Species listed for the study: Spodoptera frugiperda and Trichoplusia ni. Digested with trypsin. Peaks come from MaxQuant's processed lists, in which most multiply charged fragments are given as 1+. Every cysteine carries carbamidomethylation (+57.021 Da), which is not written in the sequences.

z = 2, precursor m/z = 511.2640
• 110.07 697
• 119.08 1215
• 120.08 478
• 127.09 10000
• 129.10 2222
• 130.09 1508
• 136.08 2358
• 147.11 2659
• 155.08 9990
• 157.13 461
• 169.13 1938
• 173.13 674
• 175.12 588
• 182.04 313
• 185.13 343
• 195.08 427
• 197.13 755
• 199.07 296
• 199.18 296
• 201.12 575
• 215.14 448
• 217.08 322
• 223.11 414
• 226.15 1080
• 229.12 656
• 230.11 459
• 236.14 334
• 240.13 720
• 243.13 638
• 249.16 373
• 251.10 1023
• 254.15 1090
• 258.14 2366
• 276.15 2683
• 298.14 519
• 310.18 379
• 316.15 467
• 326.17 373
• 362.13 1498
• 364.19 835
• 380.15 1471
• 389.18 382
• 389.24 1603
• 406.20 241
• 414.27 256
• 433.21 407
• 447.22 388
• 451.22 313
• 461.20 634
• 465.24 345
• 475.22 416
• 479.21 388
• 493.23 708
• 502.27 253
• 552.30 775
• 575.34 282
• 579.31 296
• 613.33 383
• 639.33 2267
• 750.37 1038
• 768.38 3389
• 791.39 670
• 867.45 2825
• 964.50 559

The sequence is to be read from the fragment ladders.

A precursor at m/z 511.2640 with charge 2+ means a neutral mass of 1020.513 Da.

The y ladder begins at 19.018 (water plus a proton) and is read from the C-terminus:
y1 147.11: +128.09 = K
y2 276.15: +129.04 = E
y3 389.24: +113.09 = L/I
y4 552.30: +163.06 = Y
y5 639.33: +87.03 = S
y6 768.38: +129.05 = E
y7 867.45: +99.07 = V
y8 964.50: +97.05 = P
Beyond the last y ion, up to the whole peptide (MH+): 57.02 = G

Take a proton (1.007) as the start and read the b series from the N-terminus:
b2 155.08: +154.07 = perhaps G + P (order unknown)
b3 254.15: +99.07 = V

The match is GPVESYIEK (calculated mass 1020.513 Da). The masses do not tell L from I, so that choice is not read from the ladders.

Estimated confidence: confident
Explained peaks: {"a2": 127.09, "y1-H2O": 129.10, "y1-NH3": 130.09, "Y immonium": 136.08, "y1": 147.11, "b2": 155.08, "internal PV-CO": 169.13, "internal PV": 197.13, "internal ES-H2O": 199.07, "internal VE-CO": 201.12, "internal IE-CO": 215.14, "internal ES": 217.08, "internal SY-CO": 223.11, "a3": 226.15, "internal VE": 229.12, "b3-H2O": 236.14, "internal IE": 243.13, "internal SY": 251.10, "b3": 254.15, "y2-H2O": 258.14, "y2": 276.15, "internal VES-H2O": 298.14, "internal VES": 316.15, "internal PVE": 326.17, "internal ESY-H2O": 362.13, "internal SYI": 364.19, "internal ESY": 380.15, "y3": 389.24, "internal YIE": 406.20, "internal VESY": 479.21, "internal ESYI": 493.23, "y4": 552.30, "y5": 639.33, "y6-H2O": 750.37, "y6": 768.38, "y7": 867.45, "y8": 964.50}